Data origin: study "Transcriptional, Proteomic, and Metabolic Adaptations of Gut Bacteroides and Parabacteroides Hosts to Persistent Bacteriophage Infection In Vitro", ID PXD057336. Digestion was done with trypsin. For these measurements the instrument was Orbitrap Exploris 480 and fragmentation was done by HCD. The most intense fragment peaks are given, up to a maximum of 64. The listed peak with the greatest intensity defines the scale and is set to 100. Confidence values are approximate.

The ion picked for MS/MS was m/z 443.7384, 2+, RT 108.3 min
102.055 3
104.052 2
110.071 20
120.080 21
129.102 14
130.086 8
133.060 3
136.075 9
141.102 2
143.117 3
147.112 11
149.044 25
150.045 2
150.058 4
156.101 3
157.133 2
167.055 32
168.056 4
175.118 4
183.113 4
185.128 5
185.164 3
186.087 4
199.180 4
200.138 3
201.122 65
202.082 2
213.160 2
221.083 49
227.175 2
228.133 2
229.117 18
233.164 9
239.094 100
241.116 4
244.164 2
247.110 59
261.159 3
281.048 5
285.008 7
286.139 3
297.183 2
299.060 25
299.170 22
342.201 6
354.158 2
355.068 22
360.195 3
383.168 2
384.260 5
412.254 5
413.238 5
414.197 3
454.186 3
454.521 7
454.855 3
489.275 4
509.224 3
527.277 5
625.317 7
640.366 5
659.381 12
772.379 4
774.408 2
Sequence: DIIANLPM, 99%
Modifications: none
Elemental formula: C39H67N9O12S
Error: -0.8 ppm
Cleavages seen: 6 of 7
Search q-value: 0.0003
Ion assignments:
102.055 3 ?
104.052 2 imm(M)
110.071 20 ?
120.080 21 ?
129.102 14 ?
130.086 8 ?
133.060 3 ?
136.075 9 ?
141.102 2 ?
143.117 3 ?
147.112 11 ?
149.044 25 ?
150.045 2 ?
150.058 4 y1
156.101 3 ?
157.133 2 ?
167.055 32 ?
168.056 4 ?
175.118 4 ?
183.113 4 ?
185.128 5 ?
185.164 3 ?
186.087 4 ?
199.180 4 ?
200.138 3 ?
201.122 65 a2
202.082 2 ?
213.160 2 ?
221.083 49 ?
227.175 2 ?
228.133 2 ?
229.117 18 b2
233.164 9 ?
239.094 100 ?
241.116 4 ?
244.164 2 ?
247.110 59 y2
261.159 3 ?
281.048 5 ?
285.008 7 ?
286.139 3 ?
297.183 2 ?
299.060 25 ?
299.170 22 internal-IAN
342.201 6 b3
354.158 2 ?
355.068 22 ?
360.195 3 y3
383.168 2 ?
384.260 5 ?
412.254 5 internal-IIAN
413.238 5 b4
414.197 3 ?
454.186 3 ?
454.521 7 ?
454.855 3 ?
489.275 4 ?
509.224 3 ?
527.277 5 b5
625.317 7 ?
640.366 5 b6
659.381 12 ?
772.379 4 ?
774.408 2 ?